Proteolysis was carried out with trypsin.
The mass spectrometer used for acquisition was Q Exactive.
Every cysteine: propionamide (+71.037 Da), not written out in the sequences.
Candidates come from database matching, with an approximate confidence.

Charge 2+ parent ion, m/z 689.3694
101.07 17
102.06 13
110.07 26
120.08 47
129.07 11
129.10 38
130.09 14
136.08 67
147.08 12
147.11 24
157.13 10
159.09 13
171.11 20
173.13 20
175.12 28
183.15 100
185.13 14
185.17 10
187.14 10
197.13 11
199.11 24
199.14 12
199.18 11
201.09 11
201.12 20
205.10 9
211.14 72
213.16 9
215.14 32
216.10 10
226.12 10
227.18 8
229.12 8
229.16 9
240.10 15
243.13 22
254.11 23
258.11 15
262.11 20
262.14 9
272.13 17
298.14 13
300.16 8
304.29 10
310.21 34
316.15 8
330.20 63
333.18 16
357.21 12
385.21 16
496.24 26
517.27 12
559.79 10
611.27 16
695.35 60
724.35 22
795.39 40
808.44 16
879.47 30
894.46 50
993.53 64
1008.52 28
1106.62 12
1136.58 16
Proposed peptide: SSPIVVALDYADK [very high]
Formula: C62H100N14O21 | Matched intensity: 36% | Bond coverage: 10 of 12 | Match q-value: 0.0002 | Neutral mass: 1376.724 Da | Order not shown by the fragments: S1-P3
Peak identities:
Imm-Y 136.08
y9 993.53
y8 894.46
y7 795.39
y1-H2O 129.10
int PIV 310.21
y4 496.24
y1 147.11
b3-H2O 254.11
y6 724.35
b3 272.13
b4 385.21
y3 333.18
y5 611.27
y1-NH3 130.09
y10 1106.62
a4 357.21
a2 147.08
y2 262.14
y3-NH3 316.15
int ALD 300.16